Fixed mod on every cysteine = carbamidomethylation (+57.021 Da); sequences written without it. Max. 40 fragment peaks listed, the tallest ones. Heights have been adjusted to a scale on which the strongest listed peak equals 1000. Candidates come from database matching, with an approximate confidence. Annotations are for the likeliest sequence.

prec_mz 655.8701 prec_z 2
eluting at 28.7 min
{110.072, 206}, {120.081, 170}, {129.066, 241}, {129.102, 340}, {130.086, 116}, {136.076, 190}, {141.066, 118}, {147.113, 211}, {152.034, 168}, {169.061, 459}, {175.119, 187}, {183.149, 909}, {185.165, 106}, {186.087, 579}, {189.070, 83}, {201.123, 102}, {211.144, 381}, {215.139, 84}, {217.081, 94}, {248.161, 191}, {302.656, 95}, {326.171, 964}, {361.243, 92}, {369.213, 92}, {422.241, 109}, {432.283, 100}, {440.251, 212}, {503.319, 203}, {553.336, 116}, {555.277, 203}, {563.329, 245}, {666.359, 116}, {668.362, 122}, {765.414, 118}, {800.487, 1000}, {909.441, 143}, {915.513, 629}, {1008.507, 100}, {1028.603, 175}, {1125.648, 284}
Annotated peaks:
- y8, 800.487
- int PLD, 326.171
- int PL-CO, 183.149
- y9, 915.513
- b2, 186.087
- b2-NH3, 169.061
- int PL, 211.144
- y1-H2O, 129.102
- y11, 1125.648
- y11++, 563.329
- int PTVAA, 440.251
- y1, 147.113
- y5, 503.319
- y2, 248.161
- y10, 1028.603
- y1-NH3, 130.086
- int PTVAAI, 553.336
- int TV, 201.123
- y4, 432.283
- y3, 361.243
- int PTVA, 369.213
- int IT, 215.139
Candidate sequences:
1) GQPLDPTVAAITK [99%]
Modifications: none
Molecular formula: C58H99N15O19
Backbone bonds with an ion: 9 of 12
Source protein: CC2D1B protein (EmuJ_000693400, A0A068Y3P5)
Position in protein: 384-396
Organism: Echinococcus multilocularis
Precursor neutral mass: 1309.726 Da
Stretches of unproven order: G1-Q2, P6-V8

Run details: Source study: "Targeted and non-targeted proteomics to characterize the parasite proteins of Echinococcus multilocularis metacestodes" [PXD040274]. The sample was taken from Echinococcus multilocularis. Proteolysis: trypsin. Precursors were fragmented using HCD.